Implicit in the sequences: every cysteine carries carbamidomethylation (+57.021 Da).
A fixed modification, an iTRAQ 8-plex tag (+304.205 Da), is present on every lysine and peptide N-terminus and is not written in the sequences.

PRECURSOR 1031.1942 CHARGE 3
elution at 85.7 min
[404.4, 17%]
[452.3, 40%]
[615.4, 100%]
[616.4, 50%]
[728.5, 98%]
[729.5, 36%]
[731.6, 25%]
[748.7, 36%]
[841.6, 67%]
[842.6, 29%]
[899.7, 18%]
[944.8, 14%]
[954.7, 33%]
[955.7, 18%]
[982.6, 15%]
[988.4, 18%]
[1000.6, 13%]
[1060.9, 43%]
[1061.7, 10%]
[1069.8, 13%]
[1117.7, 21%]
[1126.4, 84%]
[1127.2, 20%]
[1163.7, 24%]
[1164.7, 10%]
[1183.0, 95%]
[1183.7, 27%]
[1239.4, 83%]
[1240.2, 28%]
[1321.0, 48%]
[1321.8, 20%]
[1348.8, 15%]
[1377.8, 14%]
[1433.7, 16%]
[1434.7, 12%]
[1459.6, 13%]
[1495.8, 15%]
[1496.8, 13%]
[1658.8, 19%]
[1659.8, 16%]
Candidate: VLVDPATYGQFYGGDSYIILYNYR
Posterior probability: 0.99
Alternatives: none
Intensity explained: 88%
Bond coverage: 17 of 23
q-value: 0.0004
From protein: Gelsolin (Gsn, Q68FP1)
Location: 456-479
Observed mass: 3090.561 Da
Order not shown by the fragments: L2-D4, P5-A6, G9-Q10, G13-D15
Peak assignments: 452.3 y3 | 615.4 y4 | 728.5 y5 | 841.6 y6 | 954.7 y7 | 1117.7 y8 | 1433.7 y12 | 404.4 b1 | 731.6 b4 | 899.7 b6 | 1000.6 b7 | 1163.7 b8 | 1348.8 b10 | 1495.8 b11 | 748.7 b11²⁺ | 1658.8 b12 | 944.8 b15²⁺ | 988.4 b16²⁺ | 1069.8 b17²⁺ | 1126.4 b18²⁺ | 1183.0 b19²⁺ | 1239.4 b20²⁺ | 1321.0 b21²⁺ | 1377.8 b22²⁺ | 1459.6 b23²⁺ | 982.6 b7-H2O | 1060.9 b17-H2O²⁺ | 729.5 y5+i | 842.6 y6+i | 955.7 y7+i | 1164.7 b8+i | 1434.7 y12+i | 1496.8 b11+i | 1659.8 b12+i

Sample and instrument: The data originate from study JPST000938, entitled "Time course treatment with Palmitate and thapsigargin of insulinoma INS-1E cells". The analysed material came from Rattus rattus. Sample details: material: INS-1E insulinoma cells; strain: INS-1E. Digestion of the proteins employed trypsin. Measured on LTQ Orbitrap Velos (CID). Fragment m/z values are accurate only to about 0.5.